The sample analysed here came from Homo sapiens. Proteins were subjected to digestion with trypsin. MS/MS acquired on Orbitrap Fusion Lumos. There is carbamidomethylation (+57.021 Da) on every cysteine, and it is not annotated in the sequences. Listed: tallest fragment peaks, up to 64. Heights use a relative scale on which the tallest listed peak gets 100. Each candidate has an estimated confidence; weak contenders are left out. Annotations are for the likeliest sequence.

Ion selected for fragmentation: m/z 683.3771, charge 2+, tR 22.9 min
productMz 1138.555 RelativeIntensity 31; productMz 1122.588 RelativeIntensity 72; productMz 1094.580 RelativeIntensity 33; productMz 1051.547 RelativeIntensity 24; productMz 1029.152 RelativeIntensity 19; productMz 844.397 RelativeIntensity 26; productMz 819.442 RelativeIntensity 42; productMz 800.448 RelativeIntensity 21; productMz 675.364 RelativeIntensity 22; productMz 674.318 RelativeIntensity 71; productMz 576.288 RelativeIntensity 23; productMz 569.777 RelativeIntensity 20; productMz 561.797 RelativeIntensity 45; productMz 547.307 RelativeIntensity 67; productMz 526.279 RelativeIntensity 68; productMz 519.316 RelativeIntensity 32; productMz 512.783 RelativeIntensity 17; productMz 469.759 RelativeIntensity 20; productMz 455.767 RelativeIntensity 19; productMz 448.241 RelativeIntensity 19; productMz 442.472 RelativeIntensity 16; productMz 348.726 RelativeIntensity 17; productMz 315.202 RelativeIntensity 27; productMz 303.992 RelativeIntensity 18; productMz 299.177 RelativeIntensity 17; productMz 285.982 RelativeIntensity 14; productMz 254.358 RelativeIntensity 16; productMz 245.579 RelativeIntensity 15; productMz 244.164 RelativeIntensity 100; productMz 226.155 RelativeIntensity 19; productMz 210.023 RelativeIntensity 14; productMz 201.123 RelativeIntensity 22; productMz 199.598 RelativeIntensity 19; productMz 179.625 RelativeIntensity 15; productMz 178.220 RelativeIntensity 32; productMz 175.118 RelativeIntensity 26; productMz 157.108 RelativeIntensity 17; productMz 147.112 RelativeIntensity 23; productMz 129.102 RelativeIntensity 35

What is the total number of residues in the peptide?
13 residues.

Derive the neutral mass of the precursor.
Neutral mass = 2 × (m/z − 1.00728) = 1364.740 Da.

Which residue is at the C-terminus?
K = lysine.

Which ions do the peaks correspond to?
129.102 y1-H2O
147.112 y1
226.155 y2-H2O
244.164 y2
315.202 y3
448.241 b4
519.316 a5
526.279 b10++
547.307 b5
561.797 b11++
576.288 int(PVGHNA)
800.448 b8
819.442 y8
1051.547 b10
1122.588 b11

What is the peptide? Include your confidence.
RGPHVPVGHNAPK
Match confidence: 0.99
Next best: n/a

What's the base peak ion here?
That's y2 at m/z 244.164, in other words the last 2 residues (PK), charge 1+.